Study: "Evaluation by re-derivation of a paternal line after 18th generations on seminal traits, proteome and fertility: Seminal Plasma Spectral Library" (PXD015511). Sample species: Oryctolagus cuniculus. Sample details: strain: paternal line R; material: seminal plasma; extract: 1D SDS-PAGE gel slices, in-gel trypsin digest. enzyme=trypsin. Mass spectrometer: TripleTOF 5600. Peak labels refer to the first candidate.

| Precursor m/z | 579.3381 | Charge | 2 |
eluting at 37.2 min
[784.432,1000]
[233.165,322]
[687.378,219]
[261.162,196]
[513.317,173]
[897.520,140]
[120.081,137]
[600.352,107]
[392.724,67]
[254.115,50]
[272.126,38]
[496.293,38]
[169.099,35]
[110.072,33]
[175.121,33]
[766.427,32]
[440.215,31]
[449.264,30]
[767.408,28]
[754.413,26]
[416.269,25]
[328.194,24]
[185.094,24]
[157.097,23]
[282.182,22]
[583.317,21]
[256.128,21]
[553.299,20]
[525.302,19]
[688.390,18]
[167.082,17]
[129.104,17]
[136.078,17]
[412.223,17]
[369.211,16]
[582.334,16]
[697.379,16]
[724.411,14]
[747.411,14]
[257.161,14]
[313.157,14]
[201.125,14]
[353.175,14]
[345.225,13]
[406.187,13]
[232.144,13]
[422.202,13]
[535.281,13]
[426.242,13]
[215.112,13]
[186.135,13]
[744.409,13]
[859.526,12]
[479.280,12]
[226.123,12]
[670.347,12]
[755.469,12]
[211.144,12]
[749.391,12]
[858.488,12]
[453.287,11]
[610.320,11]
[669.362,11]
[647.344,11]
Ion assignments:
120.081 imm(F)
157.097 int. PS-CO
167.082 int. PS-H2O
169.099 int. PA
175.121 y1
185.094 int. PS
211.144 int. LP
215.112 y2-NH3
232.144 y2
233.165 a2
254.115 int. PSS-H2O
257.161 y5^2
261.162 b2
272.126 int. PSS
282.182 int. PAL
328.194 y3-NH3
345.225 y3
392.724 y8^2
416.269 y4
440.215 int. PSSPA
449.264 y9^2
453.287 b4-H2O
496.293 y5-NH3
513.317 y5
553.299 int. PSSPAL
582.334 y6-H2O
583.317 y6-NH3
600.352 y6
669.362 y7-H2O
670.347 y7-NH3
687.378 y7
724.411 b7-H2O
766.427 y8-H2O
767.408 y8-NH3
784.432 y8
897.520 y9
Candidate peptides:
- FLLPSSPALGR 99%
Elemental formula: C54H88N14O14
Calculated monoisotopic mass: 1156.6604 Da
Precursor error: +1.0 ppm
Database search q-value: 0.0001
Protein match: Choline transporter-like protein 4 (SLC44A4, G1T8X3)
Residues: 262-272
Protein's organism: Oryctolagus cuniculus
Measured neutral mass: 1156.662 Da
Order not fixed by the main ion series: F1-L2